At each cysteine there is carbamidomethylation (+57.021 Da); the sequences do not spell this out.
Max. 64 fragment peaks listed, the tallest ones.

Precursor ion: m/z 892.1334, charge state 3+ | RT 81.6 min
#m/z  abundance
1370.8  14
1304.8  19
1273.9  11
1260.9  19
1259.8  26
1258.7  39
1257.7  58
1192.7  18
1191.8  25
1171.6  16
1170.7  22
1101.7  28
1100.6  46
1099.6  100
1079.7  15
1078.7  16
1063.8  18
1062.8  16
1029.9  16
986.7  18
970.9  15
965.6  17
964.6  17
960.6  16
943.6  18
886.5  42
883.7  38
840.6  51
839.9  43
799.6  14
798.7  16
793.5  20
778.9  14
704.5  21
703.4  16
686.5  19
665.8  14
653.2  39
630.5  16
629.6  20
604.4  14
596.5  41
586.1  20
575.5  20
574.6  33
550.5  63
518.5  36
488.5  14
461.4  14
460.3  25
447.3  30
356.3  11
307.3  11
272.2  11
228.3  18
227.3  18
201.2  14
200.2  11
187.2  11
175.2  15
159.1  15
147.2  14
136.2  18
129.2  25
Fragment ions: y(1) +K at 147.2; y(2) +C at 307.3; y(5) +HCV at 703.4; y(9) at 1099.6; y(9)++ at 550.5; y(10) +A at 1170.7; y(10)++ at 586.1; y(11) +S at 1257.7; y(11)++ at 629.6; y(12) +I at 1370.8; b(7) at 704.5; b(9) +IF at 964.6; b(11) +LN at 1191.8; b(11)++ at 596.5; b(12) +L at 1304.8; b(12)++ at 653.2; a(2) or y(1)-H2O at 129.2; precursor-H2O+++ at 886.5; y(9) iso1 at 1100.6; y(10) iso1 at 1171.6; b(11) iso1 at 1192.7; y(11) iso1 at 1258.7
Leading candidate: GVPEAHIIFLNLISAPEGIHCVCK - 99%
Calculated mass: 2673.3771 Da
Mass error: +0.5 ppm
Intensity explained: 45%
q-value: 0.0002
Precursor neutral mass: 2673.378 Da

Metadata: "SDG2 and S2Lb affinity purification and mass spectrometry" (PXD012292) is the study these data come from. Sample origin: Arabidopsis thaliana. Sample details: material: seedlings; time: 10 days old. The enzyme used for digestion was trypsin. MS used: Orbitrap Fusion. Fragments were measured at unit resolution, so match them within 0.5 m/z.